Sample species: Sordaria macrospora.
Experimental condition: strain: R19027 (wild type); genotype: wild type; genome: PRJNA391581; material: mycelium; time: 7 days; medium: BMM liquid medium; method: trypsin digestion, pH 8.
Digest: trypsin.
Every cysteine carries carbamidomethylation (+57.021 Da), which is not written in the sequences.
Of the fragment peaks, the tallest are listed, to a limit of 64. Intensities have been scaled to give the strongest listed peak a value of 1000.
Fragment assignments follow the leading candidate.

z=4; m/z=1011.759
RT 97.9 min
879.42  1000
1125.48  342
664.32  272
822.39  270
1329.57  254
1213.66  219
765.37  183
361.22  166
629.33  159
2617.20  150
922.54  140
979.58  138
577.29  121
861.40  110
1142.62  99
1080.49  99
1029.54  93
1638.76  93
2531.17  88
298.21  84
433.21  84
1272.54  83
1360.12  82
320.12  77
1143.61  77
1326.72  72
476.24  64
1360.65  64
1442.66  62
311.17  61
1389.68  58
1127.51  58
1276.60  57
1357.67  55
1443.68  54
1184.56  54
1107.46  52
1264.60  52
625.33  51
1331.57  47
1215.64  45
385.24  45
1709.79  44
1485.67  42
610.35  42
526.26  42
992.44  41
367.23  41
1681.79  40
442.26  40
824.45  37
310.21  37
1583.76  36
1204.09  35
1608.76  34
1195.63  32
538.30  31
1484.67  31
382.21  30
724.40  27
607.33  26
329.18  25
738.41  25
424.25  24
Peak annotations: 361.22 (y3 +VSR); 476.24 (y4 +D); 577.29 (y5 +T); 664.32 (y6 +S); 765.37 (y7 +T); 822.39 (y8 +G); 879.42 (y9 +G); 1125.48 (y11 +DM); 1272.54 (y12 +F); 1329.57 (y13 +G); 1442.66 (y14 +I); 1638.76 (y16 +PV); 2617.20 (y24); 298.21 (b3 +AIL); 385.24 (b4 +S); 442.26 (b5 +G); 610.35 (b7 +PA); 724.40 (b9 +GG); 922.54 (b11 +VV); 1142.62 (b13 +GY); 1213.66 (b14 +A); 861.40 (y9-H2O); 992.44 (y10-H2O); 1107.46 (y11-H2O); 367.23 (b4-H2O); 424.25 (b5-H2O); 1195.63 (b14-H2O); 310.21 (internal IPV); 320.12 (internal GFD); 382.21 (internal PAGGV); 433.21 (internal IGFD); 629.33 (internal PVIGFD)
Best match: AILSGPAGGVVGYAITSYDENTRIPVIGFDMGGTSTDVSR (99%)
Matched intensity: 72%; Bonds covered: 21 of 39; Source protein: 5-oxoprolinase (SMACR_03136, A0A8S8ZXX1); Residues: 315-354; Species: Sordaria macrospora; Measured neutral mass: 4043.007 Da